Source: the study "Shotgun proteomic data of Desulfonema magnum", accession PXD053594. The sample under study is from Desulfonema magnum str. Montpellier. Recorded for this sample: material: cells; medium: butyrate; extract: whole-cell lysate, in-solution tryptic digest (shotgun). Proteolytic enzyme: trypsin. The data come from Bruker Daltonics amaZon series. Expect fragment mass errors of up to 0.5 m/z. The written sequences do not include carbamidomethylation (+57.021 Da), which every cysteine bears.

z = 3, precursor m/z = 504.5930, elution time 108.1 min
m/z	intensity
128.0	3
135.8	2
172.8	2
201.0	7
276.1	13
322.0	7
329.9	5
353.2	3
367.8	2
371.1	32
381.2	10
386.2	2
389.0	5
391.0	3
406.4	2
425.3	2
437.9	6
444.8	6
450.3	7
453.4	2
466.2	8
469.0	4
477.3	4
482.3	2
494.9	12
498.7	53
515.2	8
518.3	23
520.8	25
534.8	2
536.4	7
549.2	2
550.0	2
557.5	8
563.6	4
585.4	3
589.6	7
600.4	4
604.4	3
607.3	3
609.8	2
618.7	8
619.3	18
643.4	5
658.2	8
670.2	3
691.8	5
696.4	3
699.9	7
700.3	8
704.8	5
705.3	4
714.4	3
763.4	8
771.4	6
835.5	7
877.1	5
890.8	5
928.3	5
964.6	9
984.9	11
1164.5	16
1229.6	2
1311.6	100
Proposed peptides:
1. LSFEFFPPRDEK, probability 99%
Modifications: none
Elemental formula: C72H102N16O20
Calculated monoisotopic mass: 1510.7456 Da
Matched intensity: 52%
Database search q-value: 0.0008
Source protein: Methylenetetrahydrofolate reductase (metF, A0A975GSR5)
Neutral mass: 1510.757 Da
Stretches of unproven order: P7-R9, E11-K12
What each peak is: 276.1 y2, 391.0 y3, 371.1 y6++, 444.8 y7++, 518.3 y8++, 1164.5 y9, 1311.6 y10, 699.9 y11++, 201.0 b2, 477.3 b4, 771.4 b6, 386.2 b6++, 619.3 b10++, 498.7 parent-H2O+++